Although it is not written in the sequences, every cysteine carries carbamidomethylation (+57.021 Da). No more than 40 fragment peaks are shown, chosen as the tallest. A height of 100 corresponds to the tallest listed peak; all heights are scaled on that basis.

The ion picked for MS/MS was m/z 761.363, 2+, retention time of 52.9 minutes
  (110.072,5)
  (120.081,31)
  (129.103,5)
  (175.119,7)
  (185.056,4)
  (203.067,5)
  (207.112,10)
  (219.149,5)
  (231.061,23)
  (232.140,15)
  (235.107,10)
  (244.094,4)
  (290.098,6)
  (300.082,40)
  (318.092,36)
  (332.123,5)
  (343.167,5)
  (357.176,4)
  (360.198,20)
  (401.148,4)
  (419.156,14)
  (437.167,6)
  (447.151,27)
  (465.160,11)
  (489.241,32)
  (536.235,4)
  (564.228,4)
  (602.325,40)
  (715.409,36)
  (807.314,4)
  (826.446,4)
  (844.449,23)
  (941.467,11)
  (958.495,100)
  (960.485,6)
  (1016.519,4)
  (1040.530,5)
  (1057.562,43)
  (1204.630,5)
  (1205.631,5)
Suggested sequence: DDSFVNELLEQGR
Conf.: very strong, 99%
Mods: none
Theoretical neutral mass: 1520.7107 Da
Explained intensity: 91%
Bonds covered: 11 of 12
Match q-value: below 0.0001
Measured neutral mass: 1520.711 Da
Stretches of unproven order: none
Peak assignments: y1 175.12, y2 232.14, y3 360.20, y4 489.24, y5 602.33, y6 715.41, y7 844.45, y8 958.50, y9 1057.56, y10 1204.63, b2 231.06, b3 318.09, b4 465.16, b5 564.23, b7 807.31, y7-18 826.45, y8-17 941.47, y9-17 1040.53, b3-18 300.08, b4-18 447.15, a2 203.07, a3 290.10, a4 437.17, a5 536.24, internal SF-28 207.11, internal SF 235.11, internal NE 244.09, internal NEL 357.18, imm. F 120.08, y10+i 1205.63

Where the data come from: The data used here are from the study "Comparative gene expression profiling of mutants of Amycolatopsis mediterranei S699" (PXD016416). Material from Amycolatopsis mediterranei S699 was analysed. The sample: material: cells. The proteins underwent trypsin digestion. The instrument used was Q Exactive.